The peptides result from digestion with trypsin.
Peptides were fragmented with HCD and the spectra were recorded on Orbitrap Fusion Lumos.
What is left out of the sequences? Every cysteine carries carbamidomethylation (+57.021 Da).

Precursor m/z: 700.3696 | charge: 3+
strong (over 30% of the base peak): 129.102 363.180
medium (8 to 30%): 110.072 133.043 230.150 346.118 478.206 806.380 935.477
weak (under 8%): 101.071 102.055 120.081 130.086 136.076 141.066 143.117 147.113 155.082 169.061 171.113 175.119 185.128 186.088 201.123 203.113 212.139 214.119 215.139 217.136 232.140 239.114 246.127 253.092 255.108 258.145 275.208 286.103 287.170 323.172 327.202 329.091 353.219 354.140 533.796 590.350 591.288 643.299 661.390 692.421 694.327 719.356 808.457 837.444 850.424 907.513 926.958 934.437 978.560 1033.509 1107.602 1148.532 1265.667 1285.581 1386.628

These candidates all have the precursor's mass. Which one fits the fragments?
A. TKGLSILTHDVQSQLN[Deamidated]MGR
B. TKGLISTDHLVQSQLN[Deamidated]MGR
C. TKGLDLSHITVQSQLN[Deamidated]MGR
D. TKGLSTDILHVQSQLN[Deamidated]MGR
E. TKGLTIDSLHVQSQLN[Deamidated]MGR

A, i.e. TKGLSILTHDVQSQLN[Deamidated]MGR. Compare the matched b and y ions: 18 for A, 14 for B, 15 for C, 14 for D and 14 for E.

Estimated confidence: near certain
Explained peaks: immonium Q = 101.071; immonium H = 110.072; y(1) = 175.119; b(2)-H2O = 212.139; b(2) = 230.150; y(2) = 232.140; int GLS = 258.145; b(3) = 287.170; int THD = 354.140; y(3) = 363.180; y(4) = 478.206; b(10)²⁺ = 533.796; y(5) = 591.288; y(11)²⁺ = 643.299; y(6) = 719.356; y(7) = 806.380; y(15)²⁺ = 850.424; y(17)-NH3²⁺ = 926.958; y(8) = 934.437; y(17)²⁺ = 935.477; y(9) = 1033.509; y(10) = 1148.532; y(11) = 1285.581; y(12) = 1386.628